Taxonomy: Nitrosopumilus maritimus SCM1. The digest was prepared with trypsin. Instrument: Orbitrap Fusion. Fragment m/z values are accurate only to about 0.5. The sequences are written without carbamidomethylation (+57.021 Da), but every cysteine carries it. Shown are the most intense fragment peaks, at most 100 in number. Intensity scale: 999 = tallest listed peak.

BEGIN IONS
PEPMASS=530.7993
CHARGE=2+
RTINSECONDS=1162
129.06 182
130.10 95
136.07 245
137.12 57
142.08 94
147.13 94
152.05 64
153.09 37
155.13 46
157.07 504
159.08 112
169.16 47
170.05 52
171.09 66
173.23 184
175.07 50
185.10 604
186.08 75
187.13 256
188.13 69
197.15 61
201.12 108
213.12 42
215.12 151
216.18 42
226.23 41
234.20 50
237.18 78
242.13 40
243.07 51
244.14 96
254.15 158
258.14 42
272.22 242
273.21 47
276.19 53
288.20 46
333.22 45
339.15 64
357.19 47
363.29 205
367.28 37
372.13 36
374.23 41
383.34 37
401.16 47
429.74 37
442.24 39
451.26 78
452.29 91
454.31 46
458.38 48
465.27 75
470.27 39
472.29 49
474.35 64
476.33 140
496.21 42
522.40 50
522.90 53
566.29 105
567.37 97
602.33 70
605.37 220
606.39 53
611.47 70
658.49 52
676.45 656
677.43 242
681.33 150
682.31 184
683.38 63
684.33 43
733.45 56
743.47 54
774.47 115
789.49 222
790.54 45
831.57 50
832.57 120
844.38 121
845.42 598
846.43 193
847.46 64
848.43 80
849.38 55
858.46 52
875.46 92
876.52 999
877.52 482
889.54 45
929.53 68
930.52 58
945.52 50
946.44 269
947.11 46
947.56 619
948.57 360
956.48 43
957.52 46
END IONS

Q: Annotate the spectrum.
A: y1+ (147.13); y2+ (276.19); y3+ (363.29); y4+ (476.33); y5+ (605.37); y6+ (676.45); y7+ (789.49); y8+ (876.52); y9+ (947.56); b2+ (185.10); b3+ (272.22); y1-H2O+ (129.06); y6-H2O+ (658.49); y9-H2O+ (929.53); b3-H2O+ (254.15); b4-H2O+ (367.28); a2+ (157.07); a3+ (244.14); y5+ M+1 (606.39); y6+ M+1 (677.43); y7+ M+1 (790.54); y8+ M+1 (877.52); y9+ M+1 (948.57)

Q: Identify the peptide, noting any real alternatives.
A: IASIAELSEK
Reliability: confident